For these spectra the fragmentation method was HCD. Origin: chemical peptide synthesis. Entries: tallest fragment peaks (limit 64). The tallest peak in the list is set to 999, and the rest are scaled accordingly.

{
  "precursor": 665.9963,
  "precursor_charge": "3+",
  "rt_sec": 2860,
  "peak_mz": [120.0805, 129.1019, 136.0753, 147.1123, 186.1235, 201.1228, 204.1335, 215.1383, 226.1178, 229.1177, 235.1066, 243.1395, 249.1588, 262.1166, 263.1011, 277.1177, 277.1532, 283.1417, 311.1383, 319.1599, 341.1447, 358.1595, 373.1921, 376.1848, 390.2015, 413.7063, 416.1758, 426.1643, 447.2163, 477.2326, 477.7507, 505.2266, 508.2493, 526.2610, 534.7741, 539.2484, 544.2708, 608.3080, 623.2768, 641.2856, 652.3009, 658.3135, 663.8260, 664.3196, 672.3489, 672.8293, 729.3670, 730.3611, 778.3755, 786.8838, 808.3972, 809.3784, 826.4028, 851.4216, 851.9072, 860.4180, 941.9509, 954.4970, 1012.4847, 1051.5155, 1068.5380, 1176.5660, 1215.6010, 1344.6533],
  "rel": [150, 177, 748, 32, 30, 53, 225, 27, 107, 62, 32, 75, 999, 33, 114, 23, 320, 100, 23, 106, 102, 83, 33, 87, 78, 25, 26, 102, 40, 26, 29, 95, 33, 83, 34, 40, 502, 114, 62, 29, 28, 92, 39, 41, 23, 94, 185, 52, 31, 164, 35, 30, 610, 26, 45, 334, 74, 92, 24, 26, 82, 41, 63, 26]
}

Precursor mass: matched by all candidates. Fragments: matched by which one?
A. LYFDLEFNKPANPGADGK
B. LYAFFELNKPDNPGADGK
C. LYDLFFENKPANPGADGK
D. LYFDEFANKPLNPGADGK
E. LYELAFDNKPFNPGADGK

Candidate A, LYFDLEFNKPANPGADGK. Ion matches (b and y): 22 for A, 10 for B, 19 for C, 13 for D and 10 for E.

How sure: confident, 99%
Marked peaks:
147.1123 y1
204.1335 y2
319.1599 y3
390.2015 y4
447.2163 y5
544.2708 y6
658.3135 y7
826.4028 y9
413.7063 y9++
954.4970 y10
477.7507 y10++
1068.5380 y11
534.7741 y11++
1215.6010 y12
608.3080 y12++
1344.6533 y13
672.8293 y13++
786.8838 y15++
860.4180 y16++
941.9509 y17++
277.1532 b2
539.2484 b4
129.1019 y1-H2O
186.1235 y2-H2O
526.2610 y6-H2O
641.2856 y7-NH3
808.3972 y9-H2O
809.3784 y9-NH3
1051.5155 y11-NH3
663.8260 y13-H2O++
664.3196 y13-NH3++
778.3755 y15-NH3++
851.9072 y16-NH3++
249.1588 a2
201.1228 internal DL-CO
226.1178 internal PGA
229.1177 internal DL
235.1066 internal FD-CO
262.1166 internal FN
263.1011 internal FD
277.1177 internal EF
283.1417 internal PAN
311.1383 internal YF
341.1447 internal PGAD
358.1595 internal DLE
376.1848 internal FDL
426.1643 internal YFD
505.2266 internal FDLE
508.2493 internal PANPGA
120.0805 imm F
136.0753 imm Y